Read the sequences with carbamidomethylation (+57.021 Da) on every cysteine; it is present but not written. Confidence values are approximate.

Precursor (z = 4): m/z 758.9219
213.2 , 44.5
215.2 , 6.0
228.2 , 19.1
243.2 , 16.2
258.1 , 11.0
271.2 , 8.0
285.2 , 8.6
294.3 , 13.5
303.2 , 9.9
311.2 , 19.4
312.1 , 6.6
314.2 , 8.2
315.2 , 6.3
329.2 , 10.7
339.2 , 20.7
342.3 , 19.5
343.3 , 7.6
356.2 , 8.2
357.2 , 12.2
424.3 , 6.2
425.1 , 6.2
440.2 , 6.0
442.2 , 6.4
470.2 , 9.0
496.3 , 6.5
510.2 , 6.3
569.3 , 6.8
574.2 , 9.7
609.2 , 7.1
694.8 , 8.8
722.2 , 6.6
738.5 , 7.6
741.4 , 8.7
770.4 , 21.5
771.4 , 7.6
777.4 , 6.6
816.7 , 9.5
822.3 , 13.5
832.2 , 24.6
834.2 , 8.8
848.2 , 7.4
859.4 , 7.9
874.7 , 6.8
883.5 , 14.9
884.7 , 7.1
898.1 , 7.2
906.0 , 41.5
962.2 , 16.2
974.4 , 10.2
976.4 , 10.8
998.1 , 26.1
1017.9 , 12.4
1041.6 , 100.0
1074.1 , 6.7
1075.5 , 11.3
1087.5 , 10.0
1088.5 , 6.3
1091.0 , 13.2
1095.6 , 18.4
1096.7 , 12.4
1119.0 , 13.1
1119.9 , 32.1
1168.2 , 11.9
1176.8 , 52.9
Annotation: 303.2 = y3 | 574.2 = y6 | 770.4 = y8 | 883.5 = y9 | 1095.6 = y11 | 832.2 = y16²⁺ | 962.2 = y18²⁺ | 1091.0 = y21²⁺ | 1119.0 = y22²⁺ | 822.3 = y24³⁺ | 213.2 = b2 | 342.3 = b3 | 470.2 = b5 | 569.3 = b6 | 1017.9 = b20²⁺ | 1075.5 = b21²⁺ | 228.2 = y2-H2O | 314.2 = a3 | 285.2 = y3-H2O or b6²⁺ | 906.0 = y17²⁺ or b18²⁺ | 771.4 = y8 isotope | 1096.7 = y11 isotope
ID: VLEAGVLNGVSAIFGMHNKPDLPVGTIGVK
ID confidence: very high
PTMs: none
Formula: C137H226N36O39S
Intensity explained: 39%
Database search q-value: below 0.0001
Source protein: N-acetylcysteine deacetylase (scmP, P54955)
Residues: 142-171

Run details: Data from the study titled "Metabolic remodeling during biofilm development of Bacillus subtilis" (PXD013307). The analysed material came from Bacillus subtilis subsp. subtilis NCIB 3610 = ATCC 6051 = DSM 10. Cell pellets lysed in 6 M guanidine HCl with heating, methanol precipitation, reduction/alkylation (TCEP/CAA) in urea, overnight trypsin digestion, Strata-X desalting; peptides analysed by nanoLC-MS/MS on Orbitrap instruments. Recorded for this sample: strain: NCIB 3610; material: pellicle biofilm cells; time: 28 h. Cleaved with trypsin. Fragmented by HCD. Fragment tolerance: 0.5 m/z.